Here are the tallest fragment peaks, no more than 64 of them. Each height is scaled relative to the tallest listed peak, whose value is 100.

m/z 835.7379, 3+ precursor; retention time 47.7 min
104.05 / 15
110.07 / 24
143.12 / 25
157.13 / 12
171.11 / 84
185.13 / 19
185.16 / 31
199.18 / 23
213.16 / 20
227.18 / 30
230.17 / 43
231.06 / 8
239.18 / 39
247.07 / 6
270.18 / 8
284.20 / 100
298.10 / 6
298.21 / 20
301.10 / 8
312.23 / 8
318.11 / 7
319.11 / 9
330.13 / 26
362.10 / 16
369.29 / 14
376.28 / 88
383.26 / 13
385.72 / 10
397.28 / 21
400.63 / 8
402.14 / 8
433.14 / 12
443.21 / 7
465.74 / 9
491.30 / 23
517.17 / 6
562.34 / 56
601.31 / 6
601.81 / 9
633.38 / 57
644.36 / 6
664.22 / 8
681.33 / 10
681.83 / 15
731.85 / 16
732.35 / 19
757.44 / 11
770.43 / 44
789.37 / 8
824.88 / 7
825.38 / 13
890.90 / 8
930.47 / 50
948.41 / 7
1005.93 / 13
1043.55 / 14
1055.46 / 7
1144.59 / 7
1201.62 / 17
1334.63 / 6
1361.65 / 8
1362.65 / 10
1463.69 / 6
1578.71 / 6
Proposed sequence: VAILVDDMADTC(+57.02)GTIC(+57.02)HAADK(+229.16) (prob. 0.99)
Mods: carbamidomethylation on C12, carbamidomethylation on C16 and a TMT 6/10/11-plex tag on K21
Molecular formula: C101[13C]4H174N27[15N]O36S3
Precursor mass error: +0.3 ppm
Explained intensity: 87%
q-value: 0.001
Peak annotations:
104.05 / 15 (imm(M))
110.07 / 24 (imm(H))
143.12 / 25 (a2)
157.13 / 12 (AI-CO internal)
171.11 / 84 (b2)
185.13 / 19 (AI internal)
185.16 / 31 (LV-CO internal)
199.18 / 23 (IL-CO internal)
213.16 / 20 (LV internal)
227.18 / 30 (IL internal)
230.17 / 43 (cleaved tag)
231.06 / 8 (DD internal)
239.18 / 39 (unassigned)
247.07 / 6 (DM internal)
270.18 / 8 (unassigned)
284.20 / 100 (b3)
298.10 / 6 (C(+57.02)H internal)
298.21 / 20 (AIL internal)
301.10 / 8 (TC(+57.02)G-H2O internal)
312.23 / 8 (unassigned)
318.11 / 7 (DMA internal)
319.11 / 9 (TC(+57.02)G internal)
330.13 / 26 (VDD internal)
362.10 / 16 (DDM internal)
369.29 / 14 (a4)
376.28 / 88 (y1)
383.26 / 13 (unassigned)
385.72 / 10 (y5 2+)
397.28 / 21 (b4)
400.63 / 8 (unassigned)
402.14 / 8 (unassigned)
433.14 / 12 (DDMA internal)
443.21 / 7 (LVDD internal)
465.74 / 9 (y6 2+)
491.30 / 23 (y2)
517.17 / 6 (unassigned)
562.34 / 56 (y3)
601.31 / 6 (y9 2+)
601.81 / 9 (y9 2+ isotope)
633.38 / 57 (y4)
644.36 / 6 (unassigned)
664.22 / 8 (unassigned)
681.33 / 10 (y10 2+)
681.83 / 15 (y10 2+ isotope)
731.85 / 16 (y11 2+)
732.35 / 19 (y11 2+ isotope)
757.44 / 11 (unassigned)
770.43 / 44 (y5)
789.37 / 8 (y12 2+)
824.88 / 7 (y13 2+)
825.38 / 13 (y13 2+ isotope)
890.90 / 8 (unassigned)
930.47 / 50 (y6)
948.41 / 7 (unassigned)
1005.93 / 13 (unassigned)
1043.55 / 14 (y7)
1055.46 / 7 (unassigned)
1144.59 / 7 (y8)
1201.62 / 17 (y9)
1334.63 / 6 (unassigned)
1361.65 / 8 (y10)
1362.65 / 10 (y10 isotope)
1463.69 / 6 (unassigned)
1578.71 / 6 (unassigned)

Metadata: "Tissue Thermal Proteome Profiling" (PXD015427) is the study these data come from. The sample under study is from Rattus norvegicus. The digesting enzyme was trypsin. Fragmentation by HCD; spectra measured on Q Exactive.